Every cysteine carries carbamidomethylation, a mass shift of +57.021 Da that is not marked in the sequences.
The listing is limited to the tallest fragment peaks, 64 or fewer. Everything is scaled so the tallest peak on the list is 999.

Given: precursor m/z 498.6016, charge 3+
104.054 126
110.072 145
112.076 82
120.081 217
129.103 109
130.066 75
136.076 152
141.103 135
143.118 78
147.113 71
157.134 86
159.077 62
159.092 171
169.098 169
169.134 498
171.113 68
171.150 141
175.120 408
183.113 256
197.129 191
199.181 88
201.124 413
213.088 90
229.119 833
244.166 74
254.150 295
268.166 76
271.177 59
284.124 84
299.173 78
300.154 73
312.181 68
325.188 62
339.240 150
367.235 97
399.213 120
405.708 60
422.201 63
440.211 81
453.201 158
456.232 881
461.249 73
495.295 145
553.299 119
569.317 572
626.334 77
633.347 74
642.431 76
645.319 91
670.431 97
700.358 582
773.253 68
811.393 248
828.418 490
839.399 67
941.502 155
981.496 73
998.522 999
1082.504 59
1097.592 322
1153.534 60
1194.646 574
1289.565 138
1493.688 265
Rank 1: LDAPVGLQMLGSHR - high
Mass error: +0.6 ppm
Intensity explained: 75%
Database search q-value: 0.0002
Protein match: Uncharacterized protein (SMACR_01844, A0A8S9A3L2)
Location: 445-458
Residues whose order the peaks leave open: L1-D2
Fragment matches: {"y1": 175.12, "y2": 312.18, "y3": 399.21, "y4": 456.23, "y5": 569.32, "y6": 700.36, "y7": 828.42, "y8": 941.50, "y9": 998.52, "y10": 1097.59, "y11": 1194.65, "y12++": 633.35, "b2": 229.12, "b3": 300.15, "b6": 553.30, "y7-NH3": 811.39, "y7-H2O++": 405.71, "y9-NH3": 981.50, "a2": 201.12, "internal AP-CO": 141.10, "internal GL-CO": 143.12, "internal AP": 169.10, "internal PV-CO": 169.13, "internal GL": 171.11, "internal PV": 197.13, "internal PVG": 254.15, "internal APV": 268.17, "internal DAP": 284.12, "internal GLQ": 299.17, "internal APVG": 325.19, "internal PVGL": 367.24, "internal PVGLQ": 495.30, "internal PVGLQM": 626.33, "imm M": 104.05, "imm H": 110.07}

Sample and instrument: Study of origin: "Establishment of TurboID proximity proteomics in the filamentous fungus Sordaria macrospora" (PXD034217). Sample source (organism): Sordaria macrospora. Protease used: trypsin. These spectra were measured on Q Exactive HF. Where isotope peaks gave a fragment's charge, it was converted to its singly charged m/z.